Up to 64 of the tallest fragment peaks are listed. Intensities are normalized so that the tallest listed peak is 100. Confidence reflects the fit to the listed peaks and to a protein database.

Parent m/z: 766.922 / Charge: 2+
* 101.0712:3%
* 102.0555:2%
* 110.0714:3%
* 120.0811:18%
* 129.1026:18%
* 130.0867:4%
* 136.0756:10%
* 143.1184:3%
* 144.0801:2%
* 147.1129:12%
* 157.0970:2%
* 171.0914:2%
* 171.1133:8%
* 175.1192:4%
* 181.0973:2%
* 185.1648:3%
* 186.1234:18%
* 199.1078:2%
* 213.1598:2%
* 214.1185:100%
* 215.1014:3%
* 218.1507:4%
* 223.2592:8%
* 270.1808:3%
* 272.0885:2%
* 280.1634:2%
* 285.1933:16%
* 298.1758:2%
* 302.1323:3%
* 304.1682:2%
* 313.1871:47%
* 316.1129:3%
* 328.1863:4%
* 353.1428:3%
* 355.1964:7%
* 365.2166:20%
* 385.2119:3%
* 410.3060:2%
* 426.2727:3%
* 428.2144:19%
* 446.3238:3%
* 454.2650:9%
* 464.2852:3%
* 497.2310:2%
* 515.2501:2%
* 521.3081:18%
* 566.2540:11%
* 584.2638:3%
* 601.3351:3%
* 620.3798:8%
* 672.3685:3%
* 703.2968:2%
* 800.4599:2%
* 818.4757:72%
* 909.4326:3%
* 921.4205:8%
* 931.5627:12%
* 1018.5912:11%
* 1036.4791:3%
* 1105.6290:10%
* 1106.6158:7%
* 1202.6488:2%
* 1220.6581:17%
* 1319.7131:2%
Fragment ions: 120.0811 [immonium F]; 129.1026 [y1-H2O]; 130.0867 [y1-NH3]; 147.1129 [y1]; 157.0970 [internal VG]; 171.1133 [internal PT-CO]; 181.0973 [internal PT-H2O]; 185.1648 [internal LV-CO]; 186.1234 [a2]; 199.1078 [internal PT]; 213.1598 [internal LV]; 214.1185 [b2]; 215.1014 [internal VD]; 218.1507 [y2]; 280.1634 [internal SLP-H2O]; 285.1933 [a3]; 298.1758 [internal SLP]; 302.1323 [internal VDS]; 304.1682 [internal GVF]; 313.1871 [b3]; 328.1863 [internal LVD]; 355.1964 [internal PTVG]; 365.2166 [y3]; 428.2144 [b4]; 454.2650 [internal PTVGV]; 464.2852 [y4]; 497.2310 [b5-H2O]; 515.2501 [b5]; 521.3081 [y5]; 584.2638 [b6-H2O]; 601.3351 [internal PTVGVF]; 620.3798 [y6]; 800.4599 [y8-H2O]; 818.4757 [y8]; 931.5627 [y9]; 1018.5912 [y10]; 1105.6290 [y11]; 1202.6488 [y12-H2O]; 1220.6581 [y12]; 1319.7131 [y13]
Candidates, best first:
- (+43.01)-GLVDSSLPTVGVFAK [99%]
Modifications: carbamylation on the N-terminus | Elemental formula: C69H113N17O22 | Explained intensity: 84% | Backbone bonds with an ion: 12 of 14 | From protein: Apoptosis-inducing factor 1, mitochondrial (AIFM1, O95831) | Location: 496-510 | Neutral mass: 1531.829 Da

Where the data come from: The sample derives from Homo sapiens. Sample details: material: liver tissue; method: LC-MS/MS, Q Exactive HF. The fragmentation method was HCD.